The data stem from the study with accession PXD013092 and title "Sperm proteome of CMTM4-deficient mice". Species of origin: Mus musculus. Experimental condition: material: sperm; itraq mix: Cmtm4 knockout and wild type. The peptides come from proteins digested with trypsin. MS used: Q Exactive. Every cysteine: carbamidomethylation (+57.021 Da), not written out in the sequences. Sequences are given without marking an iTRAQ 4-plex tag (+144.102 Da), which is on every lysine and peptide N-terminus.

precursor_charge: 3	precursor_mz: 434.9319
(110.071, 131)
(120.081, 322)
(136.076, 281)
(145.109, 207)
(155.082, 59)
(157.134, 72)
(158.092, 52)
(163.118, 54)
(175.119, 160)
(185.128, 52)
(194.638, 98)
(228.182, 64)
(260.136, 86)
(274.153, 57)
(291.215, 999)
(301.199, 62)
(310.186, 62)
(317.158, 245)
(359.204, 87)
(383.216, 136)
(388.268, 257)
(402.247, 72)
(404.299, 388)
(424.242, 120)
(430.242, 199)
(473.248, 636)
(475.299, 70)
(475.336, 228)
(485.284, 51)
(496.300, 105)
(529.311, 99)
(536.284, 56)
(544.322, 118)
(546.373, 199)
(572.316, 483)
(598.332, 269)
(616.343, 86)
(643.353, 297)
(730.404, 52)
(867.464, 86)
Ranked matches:
#1 GDIVSLVSPK, probability 99%
PTMs: only the fixed ones; Error: -4.6 ppm; Source protein: Mitochondrial inner membrane protease subunit 2 (Immp2l, Q8BPT6); Position in protein: 74-83; Taxon: Mus musculus; Measured neutral mass: 1301.774 Da; Stretches of unproven order: G1-D2, L6-V7
What each peak is:
(110.071, 131) = none
(120.081, 322) = none
(136.076, 281) = none
(145.109, 207) = intact tag
(155.082, 59) = none
(157.134, 72) = none
(158.092, 52) = none
(163.118, 54) = none
(175.119, 160) = none
(185.128, 52) = none
(194.638, 98) = y2++
(228.182, 64) = none
(260.136, 86) = none
(274.153, 57) = none
(291.215, 999) = y1+
(301.199, 62) = none
(310.186, 62) = none
(317.158, 245) = b2+
(359.204, 87) = none
(383.216, 136) = none
(388.268, 257) = y2+
(402.247, 72) = a3+
(404.299, 388) = none
(424.242, 120) = none
(430.242, 199) = b3+
(473.248, 636) = none
(475.299, 70) = y3+
(475.336, 228) = none
(485.284, 51) = none
(496.300, 105) = none
(529.311, 99) = b4+
(536.284, 56) = none
(544.322, 118) = none
(546.373, 199) = none
(572.316, 483) = none
(598.332, 269) = b5-H2O+
(616.343, 86) = b5+
(643.353, 297) = none
(730.404, 52) = none
(867.464, 86) = none